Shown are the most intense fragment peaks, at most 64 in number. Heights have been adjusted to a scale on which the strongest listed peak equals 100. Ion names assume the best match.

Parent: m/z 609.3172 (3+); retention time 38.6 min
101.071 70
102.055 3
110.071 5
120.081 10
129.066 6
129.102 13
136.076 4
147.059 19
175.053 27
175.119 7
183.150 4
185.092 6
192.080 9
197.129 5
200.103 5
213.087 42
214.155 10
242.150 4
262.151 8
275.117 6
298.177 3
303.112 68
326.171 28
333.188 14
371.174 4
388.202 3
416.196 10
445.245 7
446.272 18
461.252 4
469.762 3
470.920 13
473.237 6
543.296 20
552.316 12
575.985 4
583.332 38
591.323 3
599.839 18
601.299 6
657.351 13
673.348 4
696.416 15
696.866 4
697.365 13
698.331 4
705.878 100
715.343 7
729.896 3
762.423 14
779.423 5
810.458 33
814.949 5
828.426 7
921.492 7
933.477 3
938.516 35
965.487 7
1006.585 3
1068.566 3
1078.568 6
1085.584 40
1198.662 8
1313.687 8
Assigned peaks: Imm-Q (101.071), Imm-H (110.071), Imm-F (120.081), a2 (147.059), b2 (175.053), y1 (175.119), int PD-CO (185.092), int AQ (200.103), int PD (213.087), int QL-CO (214.155), int QL (242.150), y2 (262.151), a3 (275.117), b3 (303.112), int LPD (326.171), y3 (333.188), a4 (388.202), b4 (416.196), y4 (446.272), y8-NH3(2+) (461.252), y8(2+) (469.762), int PDIF (473.237), y9(2+) (543.296), y5 (583.332), y10-NH3(2+) (591.323), y10(2+) (599.839), int PDIFQ (601.299), y11(2+) (657.351), y6 (696.416), y12-H2O(2+) (696.866), y12-NH3(2+) (697.365), y12(2+) (705.878), int PDIFQN (715.343), y13(2+) (762.423), y7 (810.458), y8-NH3 (921.492), y8 (938.516), y9-NH3 (1068.566), y9 (1085.584), y10 (1198.662), y11 (1313.687)
Candidate sequences:
1) CAQLPDIFQNIHLASR	99%
Chemical formula: C80H128N24O23S; Calculated mass: 1824.9305 Da; Intensity explained: 85%; Backbone bonds with an ion: 14 of 15; Order not shown by the fragments: C1-A2

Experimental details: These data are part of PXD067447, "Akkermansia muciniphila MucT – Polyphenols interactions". The sample material stems from Akkermansia muciniphila ATCC BAA-835. Conditions of this sample: strain: MucT (ATCC BAA-835); material: cells; medium: basal medium; treatment: vehicle control; time: 21 h. The proteins underwent trypsin digestion. Tandem mass spectra were obtained on Orbitrap Exploris 480 by means of HCD fragmentation.